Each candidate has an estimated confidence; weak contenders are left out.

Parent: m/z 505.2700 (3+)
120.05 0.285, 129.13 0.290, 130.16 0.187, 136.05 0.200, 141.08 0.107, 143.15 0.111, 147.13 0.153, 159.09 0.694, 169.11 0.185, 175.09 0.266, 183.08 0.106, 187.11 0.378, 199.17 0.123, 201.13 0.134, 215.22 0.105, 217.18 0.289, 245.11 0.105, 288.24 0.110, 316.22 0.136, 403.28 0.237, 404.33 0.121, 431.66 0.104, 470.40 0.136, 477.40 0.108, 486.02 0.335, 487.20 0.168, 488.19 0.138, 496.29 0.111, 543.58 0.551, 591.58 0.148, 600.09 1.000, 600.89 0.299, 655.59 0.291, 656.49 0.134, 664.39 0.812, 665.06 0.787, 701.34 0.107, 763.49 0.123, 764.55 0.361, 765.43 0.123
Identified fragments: a2 at 159.09, b2-H2O at 169.11, y1 at 175.09, b2 at 187.11, a3 at 288.24, b3 at 316.22, y3 at 403.28, y8(2+) at 486.02, y9(2+) at 543.58, y10(2+) at 600.09, y11(2+) at 664.39, y6 at 701.34
Best hit: DAEIDRLNAILDR
Confidence: firm
Other possibilities: n/a
Elemental formula: C63H108N20O23
Explained intensity: 47%
Cleavages seen: 7 of 12
Observed mass: 1512.788 Da
Order not shown by the fragments: D1-A2, R6-L7, N8-I10, L11-D12

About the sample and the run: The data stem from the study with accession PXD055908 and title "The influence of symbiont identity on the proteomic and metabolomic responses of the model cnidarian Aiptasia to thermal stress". The origin of the sample is Exaiptasia diaphana. Cleaved with trypsin. The peptide ions were fragmented by HCD; the mass spectrometer was Orbitrap Fusion Lumos. Low-resolution MS/MS; allow 0.5 m/z on fragment masses.